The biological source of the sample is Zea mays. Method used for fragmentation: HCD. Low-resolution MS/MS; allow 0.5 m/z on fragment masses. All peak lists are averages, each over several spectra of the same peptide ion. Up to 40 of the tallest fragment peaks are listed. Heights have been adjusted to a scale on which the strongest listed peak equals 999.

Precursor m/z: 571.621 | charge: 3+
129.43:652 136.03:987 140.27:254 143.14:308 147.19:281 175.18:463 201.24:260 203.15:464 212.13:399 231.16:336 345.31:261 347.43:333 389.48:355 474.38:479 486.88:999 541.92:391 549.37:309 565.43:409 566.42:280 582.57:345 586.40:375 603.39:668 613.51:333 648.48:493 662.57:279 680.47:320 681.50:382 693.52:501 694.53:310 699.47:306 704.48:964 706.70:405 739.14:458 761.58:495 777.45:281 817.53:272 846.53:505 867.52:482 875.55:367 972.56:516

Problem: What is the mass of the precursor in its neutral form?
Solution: 1711.841 Da, from (m/z − 1.00728) × 3.

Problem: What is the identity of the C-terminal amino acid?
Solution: It is arginine (R).

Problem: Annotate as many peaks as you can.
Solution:
- 175.18: y_1
- 345.31: y_3
- 474.38: y_4
- 603.39: y_5
- 704.48: y_6
- 867.52: y_7
- 699.47: b_7
- 846.53: b_8
- 143.14: a_2
- 136.03: immonium Y

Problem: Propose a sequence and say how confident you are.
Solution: LGSKPDTFYTEEAVR, 0.99

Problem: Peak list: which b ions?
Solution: b7 and b8.

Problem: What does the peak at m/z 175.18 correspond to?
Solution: At m/z 175.18 the ion is y_1, which denotes the last residue (R), charge 1+.